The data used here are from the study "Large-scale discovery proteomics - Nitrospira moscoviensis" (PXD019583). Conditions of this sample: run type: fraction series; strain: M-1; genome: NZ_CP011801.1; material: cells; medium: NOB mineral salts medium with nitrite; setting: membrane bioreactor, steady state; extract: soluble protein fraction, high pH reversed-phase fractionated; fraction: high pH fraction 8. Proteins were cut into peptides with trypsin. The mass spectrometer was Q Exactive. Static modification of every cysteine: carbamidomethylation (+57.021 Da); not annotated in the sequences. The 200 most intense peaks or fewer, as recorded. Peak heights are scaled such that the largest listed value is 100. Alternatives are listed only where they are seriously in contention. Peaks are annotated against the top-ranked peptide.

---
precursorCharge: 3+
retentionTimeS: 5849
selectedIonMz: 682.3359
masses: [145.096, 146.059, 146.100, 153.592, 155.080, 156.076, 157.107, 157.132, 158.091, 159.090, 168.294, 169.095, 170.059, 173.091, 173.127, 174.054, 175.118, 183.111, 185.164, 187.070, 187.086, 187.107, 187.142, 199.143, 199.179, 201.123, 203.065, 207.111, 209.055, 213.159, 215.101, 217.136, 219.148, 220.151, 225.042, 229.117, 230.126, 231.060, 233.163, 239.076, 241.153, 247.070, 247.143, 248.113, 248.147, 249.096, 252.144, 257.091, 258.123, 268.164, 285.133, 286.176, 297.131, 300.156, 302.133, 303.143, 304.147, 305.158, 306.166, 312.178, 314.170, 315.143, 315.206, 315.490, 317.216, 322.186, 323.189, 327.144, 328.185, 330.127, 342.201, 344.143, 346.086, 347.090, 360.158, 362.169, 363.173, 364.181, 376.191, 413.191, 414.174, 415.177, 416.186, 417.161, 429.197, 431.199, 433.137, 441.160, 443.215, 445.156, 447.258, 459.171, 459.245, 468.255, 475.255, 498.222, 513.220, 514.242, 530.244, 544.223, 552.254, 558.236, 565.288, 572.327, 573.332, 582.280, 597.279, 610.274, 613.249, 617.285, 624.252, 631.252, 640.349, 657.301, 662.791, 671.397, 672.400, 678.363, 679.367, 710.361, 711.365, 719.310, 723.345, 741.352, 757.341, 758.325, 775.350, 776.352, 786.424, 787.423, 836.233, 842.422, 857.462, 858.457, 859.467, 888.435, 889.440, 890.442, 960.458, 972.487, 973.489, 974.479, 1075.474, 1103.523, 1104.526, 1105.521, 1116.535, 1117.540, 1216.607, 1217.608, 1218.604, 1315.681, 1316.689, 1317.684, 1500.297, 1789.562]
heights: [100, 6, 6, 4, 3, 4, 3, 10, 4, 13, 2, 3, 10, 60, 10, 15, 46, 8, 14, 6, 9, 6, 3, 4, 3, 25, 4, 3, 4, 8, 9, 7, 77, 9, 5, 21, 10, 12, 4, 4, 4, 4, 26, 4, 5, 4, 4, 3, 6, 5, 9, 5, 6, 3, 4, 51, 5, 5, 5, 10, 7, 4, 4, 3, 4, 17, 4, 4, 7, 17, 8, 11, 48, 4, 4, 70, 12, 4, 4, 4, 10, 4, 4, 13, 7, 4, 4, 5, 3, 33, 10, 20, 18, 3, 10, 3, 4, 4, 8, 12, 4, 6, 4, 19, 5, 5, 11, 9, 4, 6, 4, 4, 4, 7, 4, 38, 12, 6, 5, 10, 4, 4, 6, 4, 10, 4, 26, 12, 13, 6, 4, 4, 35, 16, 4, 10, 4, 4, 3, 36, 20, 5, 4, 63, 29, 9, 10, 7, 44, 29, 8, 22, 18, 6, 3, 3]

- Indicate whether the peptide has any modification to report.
  No modification to report.

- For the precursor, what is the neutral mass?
  The expression (m/z − 1.00728) × 3 evaluates to 2043.986 Da.

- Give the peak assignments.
  y1 +R (175.118); y2 +H (312.178); y3 +F (459.245); y3^2+ (230.126); y4 +L (572.327); y5 +V (671.397); y6 +D (786.424); y7 +A (857.462); y8 +D (972.487); y9 +M (1103.523); y10 +I (1216.607); y11 +V (1315.681); b2 +TA (173.091); b3 +L (286.176); b6 +DDD (631.252); y1-18 (157.107); y1-17 (158.091); b2-18 (155.080); b3-18 (268.164); b5-18 (498.222); b6-18 (613.249); a2 (145.096); ALD internal (300.156); DVV internal (314.170); DVL internal (328.185); DDV internal (330.127); LDD internal (344.143); DDD internal (346.086); IMD internal (360.158); DDVV internal (429.197); MDAD internal (433.137); DDDV internal (445.156); LDDD internal (459.171); DVLF internal (475.255); a2 iso1 (146.100); DDD internal iso1 (347.090); y4 iso1 (573.332); y5 iso1 (672.400); y6 iso1 (787.423); y8 iso1 (973.489); y9 iso1 (1104.526); y9 iso2 (1105.521); y10 iso1 (1217.608); y10 iso2 (1218.604); y11 iso1 (1316.689); y11 iso2 (1317.684)

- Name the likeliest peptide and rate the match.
  1. TALDDDVVIMDADVLFHR (99%)

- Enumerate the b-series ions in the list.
  b2, b3 and b6.